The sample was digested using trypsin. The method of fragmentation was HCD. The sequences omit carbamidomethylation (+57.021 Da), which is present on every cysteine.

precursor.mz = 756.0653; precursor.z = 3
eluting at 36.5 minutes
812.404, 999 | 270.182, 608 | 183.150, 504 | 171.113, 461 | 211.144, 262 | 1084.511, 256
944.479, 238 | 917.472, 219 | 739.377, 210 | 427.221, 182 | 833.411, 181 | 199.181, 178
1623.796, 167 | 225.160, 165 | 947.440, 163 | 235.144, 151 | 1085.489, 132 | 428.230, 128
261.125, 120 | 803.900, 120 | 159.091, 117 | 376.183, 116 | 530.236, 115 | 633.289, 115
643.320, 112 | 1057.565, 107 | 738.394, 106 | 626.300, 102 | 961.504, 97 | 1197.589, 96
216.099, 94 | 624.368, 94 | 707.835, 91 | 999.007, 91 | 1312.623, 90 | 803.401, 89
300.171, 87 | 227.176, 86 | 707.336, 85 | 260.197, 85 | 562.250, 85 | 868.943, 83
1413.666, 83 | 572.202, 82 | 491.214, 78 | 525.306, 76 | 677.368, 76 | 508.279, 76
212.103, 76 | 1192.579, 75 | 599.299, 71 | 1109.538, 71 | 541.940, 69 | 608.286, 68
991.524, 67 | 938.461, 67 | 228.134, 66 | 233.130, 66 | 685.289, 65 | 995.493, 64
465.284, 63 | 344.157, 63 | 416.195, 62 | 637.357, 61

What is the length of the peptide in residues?
21 residues.

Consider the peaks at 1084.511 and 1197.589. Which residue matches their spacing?
It works out to 113.078, which fits leucine or isoleucine (L/I) (residue mass 113.084).

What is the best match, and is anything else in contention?
#1 GIVYPLPLTDIHNSLAADNDK [99%]

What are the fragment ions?
171.113 b2
183.150 int(PL-CO)
211.144 int(PL)
233.130 int(YP-CO)
261.125 int(YP)
270.182 b3
376.183 y3
427.221 int(PLTD)
491.214 y4
562.250 y5
599.299 y11^2
633.289 y6
637.357 int(PLPLTD)
677.368 int(PLTDIH)
707.336 y13^2
707.835 y13^2 iso1
803.401 y15-H2O^2
803.900 y15-NH3^2
812.404 y15^2
833.411 y8
868.943 y16^2
917.472 y17^2
947.440 y9
999.007 y18^2
1084.511 y10
1197.589 y11
1312.623 y12
1413.666 y13
1623.796 y15

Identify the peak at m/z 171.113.
Identity of m/z 171.113: b2 - the first 2 residues (GI), charge 1+.